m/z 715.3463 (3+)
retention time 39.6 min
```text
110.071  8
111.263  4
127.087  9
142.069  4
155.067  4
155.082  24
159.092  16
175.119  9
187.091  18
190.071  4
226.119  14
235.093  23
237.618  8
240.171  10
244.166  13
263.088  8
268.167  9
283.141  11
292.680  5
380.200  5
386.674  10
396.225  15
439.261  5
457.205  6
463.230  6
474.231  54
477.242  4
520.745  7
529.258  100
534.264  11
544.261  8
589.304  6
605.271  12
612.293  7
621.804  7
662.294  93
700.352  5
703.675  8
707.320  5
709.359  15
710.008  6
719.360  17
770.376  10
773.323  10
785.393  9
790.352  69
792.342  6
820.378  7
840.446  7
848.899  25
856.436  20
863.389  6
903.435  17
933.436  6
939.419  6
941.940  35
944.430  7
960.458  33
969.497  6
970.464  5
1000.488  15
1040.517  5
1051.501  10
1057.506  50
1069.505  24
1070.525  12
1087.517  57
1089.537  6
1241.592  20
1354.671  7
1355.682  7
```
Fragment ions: a2 at 127.09; b2 at 155.08; y1 at 175.12; b3 at 226.12; y4++ at 237.62; int. PGL at 268.17; b4 at 283.14; y7-H2O++ at 386.67; int. PGLQ at 396.23; y4-NH3 at 457.21; y4 at 474.23; b6 at 477.24; y10-NH3++ at 520.75; y10++ at 529.26; b7 at 534.26; y5 at 605.27; y6 at 662.29; y7-NH3 at 773.32; b10 at 785.39; y7 at 790.35; b11 at 856.44; y8 at 903.44; y9 at 960.46; b13 at 1000.49; y10 at 1057.51; b14-H2O at 1069.51; b14 at 1087.52; b16 at 1241.59; b17 at 1354.67; b17 M+1 at 1355.68
Proposed peptides:
1. GPAGPPGPPGASGSPGLQGMP[+15.9949]GER: 98%
Modifications: oxidation on P21 | Precursor mass error: +2.5 ppm | Matched intensity: 66% | Source protein: Collagen alpha-1(III) chain (Col3a1, P08121) | Location: 707-730 | Species: Mus musculus | Measured neutral mass: 2143.017 Da | Order not fixed by the main ion series: G1-P2, P8-G10, S12-G13, P21-E23

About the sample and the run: The sample was sourced from Mus musculus. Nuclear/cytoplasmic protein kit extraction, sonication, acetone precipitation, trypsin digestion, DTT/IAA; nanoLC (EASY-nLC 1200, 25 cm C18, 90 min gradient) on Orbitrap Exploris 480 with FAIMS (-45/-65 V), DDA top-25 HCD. Proteins were cut into peptides with trypsin. MS/MS on Orbitrap Exploris 480, fragmentation by HCD.